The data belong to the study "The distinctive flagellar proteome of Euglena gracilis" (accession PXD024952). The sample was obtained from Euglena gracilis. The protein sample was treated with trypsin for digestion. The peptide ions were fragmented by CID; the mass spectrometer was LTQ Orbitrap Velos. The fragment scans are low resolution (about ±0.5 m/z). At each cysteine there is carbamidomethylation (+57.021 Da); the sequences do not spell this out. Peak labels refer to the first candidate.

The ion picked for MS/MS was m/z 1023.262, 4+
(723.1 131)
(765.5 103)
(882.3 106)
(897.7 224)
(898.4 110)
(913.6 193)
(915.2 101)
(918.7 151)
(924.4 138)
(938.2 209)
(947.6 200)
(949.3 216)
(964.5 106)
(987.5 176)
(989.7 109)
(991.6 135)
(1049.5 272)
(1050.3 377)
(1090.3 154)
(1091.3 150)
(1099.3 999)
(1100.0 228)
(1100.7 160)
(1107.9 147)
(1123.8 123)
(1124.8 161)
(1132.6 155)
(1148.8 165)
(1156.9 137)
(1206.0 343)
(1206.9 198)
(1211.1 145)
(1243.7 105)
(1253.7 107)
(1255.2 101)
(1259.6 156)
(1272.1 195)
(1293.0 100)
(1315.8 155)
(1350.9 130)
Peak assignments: {"918.7": "y8", "989.7": "y9 +A", "913.6": "y16²⁺", "1049.5": "y19²⁺ +SNA", "1099.3": "y20²⁺ +V", "1148.8": "y21²⁺ +V", "1206.0": "y22²⁺ +D", "1350.9": "y25²⁺ +ASM", "1132.6": "b21²⁺"}
Candidate: TIVM(ox)GVNHTEYQASMDVVSNASCTTNCLAPLVHVLLK picked at isotope +1 - low; alternatively TIVM(ox)GVNHTEYQASMDVVSN(deam)ASCTTNCLAPLVHVLLK - very low; alternatively TIVM(ox)GVNHTEYQASMDVVSNASCTTN(deam)CLAPLVHVLLK - very low; alternatively TIVM(ox)GVNHTEYQ(deam)ASMDVVSNASCTTNCLAPLVHVLLK - very low
Observed mass: 4089.019 Da (M+1 peak)